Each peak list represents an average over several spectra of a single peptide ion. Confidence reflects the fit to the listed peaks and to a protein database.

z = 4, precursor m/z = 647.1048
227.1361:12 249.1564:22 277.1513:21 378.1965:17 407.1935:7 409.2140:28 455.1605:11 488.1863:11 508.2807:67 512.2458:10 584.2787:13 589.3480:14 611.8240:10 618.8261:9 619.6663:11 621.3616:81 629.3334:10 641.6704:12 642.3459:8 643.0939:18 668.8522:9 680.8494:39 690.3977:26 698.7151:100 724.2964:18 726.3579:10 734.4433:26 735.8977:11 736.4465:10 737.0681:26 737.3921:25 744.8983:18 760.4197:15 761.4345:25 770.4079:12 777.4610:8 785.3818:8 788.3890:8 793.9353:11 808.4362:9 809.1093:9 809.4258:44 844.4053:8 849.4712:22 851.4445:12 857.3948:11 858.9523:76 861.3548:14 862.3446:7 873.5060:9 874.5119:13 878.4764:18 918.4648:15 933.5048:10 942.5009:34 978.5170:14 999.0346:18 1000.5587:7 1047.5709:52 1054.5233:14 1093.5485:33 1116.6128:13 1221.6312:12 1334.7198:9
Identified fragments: 409.2140 = y3 | 508.2807 = y4 | 621.3616 = y5 | 734.4433 = y6 | 849.4712 = y7 | 978.5170 = y8 | 1093.5485 = y9 | 1221.6312 = y10 | 1334.7198 = y11 | 942.5009 = y16^2 | 999.0346 = y17^2 | 1047.5709 = y18^2 | 698.7151 = y18^3 | 770.4079 = y20^3 | 277.1513 = b2 | 378.1965 = b3 | 933.5048 = y16-18^2 | 249.1564 = a2 | 488.1863 = int. KDED
Sequence: YLTNPIEGLHIIKDEDILVAYR
ID confidence: 99%
Competing matches: none close
Matched intensity: 46%
Stretches of unproven order: Y1-L2, E7-I11, A20-R22

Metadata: The sample was obtained from Zea mays. Fragmentation technique: CID.